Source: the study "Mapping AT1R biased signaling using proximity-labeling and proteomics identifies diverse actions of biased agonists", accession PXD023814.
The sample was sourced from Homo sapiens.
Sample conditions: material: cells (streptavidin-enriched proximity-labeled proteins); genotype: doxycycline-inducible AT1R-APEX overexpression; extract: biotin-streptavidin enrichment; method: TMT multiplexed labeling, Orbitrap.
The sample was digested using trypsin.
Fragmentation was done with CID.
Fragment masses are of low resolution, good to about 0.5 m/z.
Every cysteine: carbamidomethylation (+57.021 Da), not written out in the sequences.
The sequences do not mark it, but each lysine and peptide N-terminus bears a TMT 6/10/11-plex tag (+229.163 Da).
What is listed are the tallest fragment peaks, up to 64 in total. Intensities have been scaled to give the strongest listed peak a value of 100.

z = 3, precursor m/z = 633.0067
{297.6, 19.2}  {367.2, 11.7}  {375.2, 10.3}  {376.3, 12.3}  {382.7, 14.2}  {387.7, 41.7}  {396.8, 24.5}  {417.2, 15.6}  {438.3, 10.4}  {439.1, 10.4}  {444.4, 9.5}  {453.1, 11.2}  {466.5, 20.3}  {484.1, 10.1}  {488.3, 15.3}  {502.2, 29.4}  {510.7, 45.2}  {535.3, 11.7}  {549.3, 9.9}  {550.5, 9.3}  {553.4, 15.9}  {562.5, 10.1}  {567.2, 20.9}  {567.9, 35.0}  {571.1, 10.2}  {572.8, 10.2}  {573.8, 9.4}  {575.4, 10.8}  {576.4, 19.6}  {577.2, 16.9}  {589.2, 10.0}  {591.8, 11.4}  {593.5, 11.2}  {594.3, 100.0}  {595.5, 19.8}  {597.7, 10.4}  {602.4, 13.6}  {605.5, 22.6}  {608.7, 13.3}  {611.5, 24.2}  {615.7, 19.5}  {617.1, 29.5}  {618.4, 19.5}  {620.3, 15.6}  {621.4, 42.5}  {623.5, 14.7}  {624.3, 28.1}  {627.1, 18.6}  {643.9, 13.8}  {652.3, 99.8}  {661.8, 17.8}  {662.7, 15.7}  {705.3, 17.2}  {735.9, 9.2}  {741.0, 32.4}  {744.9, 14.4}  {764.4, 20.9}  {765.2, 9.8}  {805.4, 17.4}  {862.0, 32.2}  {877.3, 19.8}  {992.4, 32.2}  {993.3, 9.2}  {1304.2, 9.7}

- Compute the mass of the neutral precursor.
  Applying (m/z − 1.00728) × 3 yields 1895.998 Da.

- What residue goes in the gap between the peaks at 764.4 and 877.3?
  The peaks are 112.9 apart, matching leucine or isoleucine (L/I) with residue mass 113.1.

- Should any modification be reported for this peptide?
  Yes. What should be reported: oxidation on M9.

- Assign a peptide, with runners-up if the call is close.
  HVQPTLDLM(ox)EAELR 0.99

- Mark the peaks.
  297.6 -> b3^2, 367.2 -> b1, 382.7 -> y6^2, 396.8 -> b5^2, 417.2 -> y3, 438.3 -> a2, 439.1 -> y7^2, 453.1 -> b6^2, 488.3 -> y4, 510.7 -> b7^2, 553.4 -> y9^2, 567.2 -> b8^2, 594.3 -> b3, 595.5 -> b3 13C, 617.1 -> y5, 627.1 -> precursor-18^3, 652.3 -> y11^2, 705.3 -> b10^2, 741.0 -> b11^2, 764.4 -> y6, 765.2 -> y6 13C, 805.4 -> b12^2, 862.0 -> b13^2, 877.3 -> y7, 992.4 -> y8, 993.3 -> y8 13C

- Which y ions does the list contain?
  y3, y4, y5, y6, y7, y8, y9 and y11.